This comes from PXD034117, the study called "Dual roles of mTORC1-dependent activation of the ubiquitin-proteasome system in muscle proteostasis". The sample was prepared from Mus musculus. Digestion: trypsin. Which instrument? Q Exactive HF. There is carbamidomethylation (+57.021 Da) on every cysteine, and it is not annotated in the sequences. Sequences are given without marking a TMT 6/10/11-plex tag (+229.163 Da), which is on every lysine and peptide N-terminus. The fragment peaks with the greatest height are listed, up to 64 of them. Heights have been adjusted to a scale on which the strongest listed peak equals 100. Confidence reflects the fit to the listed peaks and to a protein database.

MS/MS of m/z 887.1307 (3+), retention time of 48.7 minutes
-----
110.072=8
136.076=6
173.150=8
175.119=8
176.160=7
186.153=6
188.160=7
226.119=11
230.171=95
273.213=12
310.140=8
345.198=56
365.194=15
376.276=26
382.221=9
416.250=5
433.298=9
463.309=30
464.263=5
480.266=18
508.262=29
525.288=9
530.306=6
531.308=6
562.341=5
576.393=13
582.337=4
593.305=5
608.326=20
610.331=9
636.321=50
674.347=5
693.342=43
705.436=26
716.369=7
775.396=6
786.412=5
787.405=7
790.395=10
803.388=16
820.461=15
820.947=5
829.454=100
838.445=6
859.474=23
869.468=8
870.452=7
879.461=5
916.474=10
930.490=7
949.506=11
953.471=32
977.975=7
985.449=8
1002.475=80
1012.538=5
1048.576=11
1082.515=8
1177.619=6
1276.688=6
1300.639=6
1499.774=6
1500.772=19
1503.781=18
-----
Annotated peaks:
ion	m/z
y(1)	376.276
y(2)	463.309
y(3)	576.393
y(4)	705.436
y(5)	820.461
y(6)	949.506
y(7)	1048.576
y(8)	1177.619
y(9)	1276.688
y(12)^2+	829.454
y(16)^2+	1012.538
b(1)	345.198
b(2)	508.262
b(3)	636.321
b(4)	693.342
b(5)	790.395
b(7)	1002.475
b(15)^2+	977.975
y(12)-NH3^2+	820.947
b(7)-NH3	985.449
a(2)	480.266
a(3)	608.326
internal-PQ	226.119
internal-PPD	310.140
internal-PQR	382.221
internal-PQRVE	610.331
imm Y	136.076
whole tag	230.171
Plausible peptides:
- DYQGPPDPQRVEVEDEISK (confidence 99%)
PTMs: only the fixed ones
Monoisotopic mass: 2658.3543 Da
Backbone bonds with an ion: 15 of 18
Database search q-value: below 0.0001
Protein: Myomesin-3 (Myom3, A2ABU4)
Protein positions: 937-955
Order not shown by the fragments: P6-D7, P8-R10